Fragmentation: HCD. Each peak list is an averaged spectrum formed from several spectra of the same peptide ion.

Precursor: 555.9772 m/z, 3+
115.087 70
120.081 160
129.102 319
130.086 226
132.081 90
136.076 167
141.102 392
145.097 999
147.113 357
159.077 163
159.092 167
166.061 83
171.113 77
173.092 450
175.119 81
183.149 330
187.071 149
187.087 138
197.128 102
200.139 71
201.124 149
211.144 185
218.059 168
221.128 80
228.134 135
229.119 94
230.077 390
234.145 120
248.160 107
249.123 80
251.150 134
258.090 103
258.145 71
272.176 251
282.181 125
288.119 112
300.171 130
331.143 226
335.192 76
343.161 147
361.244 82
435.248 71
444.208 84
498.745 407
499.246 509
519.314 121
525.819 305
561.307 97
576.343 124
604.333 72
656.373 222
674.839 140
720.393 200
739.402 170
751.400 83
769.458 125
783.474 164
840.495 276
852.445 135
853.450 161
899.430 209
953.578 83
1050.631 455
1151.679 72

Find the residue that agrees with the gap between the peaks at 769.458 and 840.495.
A residue mass of 71.037, that of alanine (A), matches the observed gap of 71.037.

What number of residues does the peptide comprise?
It contains 16 residues.

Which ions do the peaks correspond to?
{"a2": 145.097, "y10": 1050.631, "b2": 173.092, "y1": 147.113, "y1-H2O": 129.102, "y10++": 525.819, "y8": 840.495, "y1-NH3": 130.086, "y6": 656.373, "internal-DNL": 343.161, "y7": 769.458, "internal-PIA": 282.181, "y11++": 576.343, "y5": 519.314, "b3": 288.119, "internal-DNLT": 444.208, "y9": 953.578, "b15-H2O++": 751.400, "y3": 361.244, "y11": 1151.679}

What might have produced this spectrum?
TADNLTPIAIHSATLK
Posterior probability: 99%
Other contenders: n/a

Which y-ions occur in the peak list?
y1, y3, y5, y6, y7, y8, y9, y10 and y11.

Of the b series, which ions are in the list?
b2 and b3.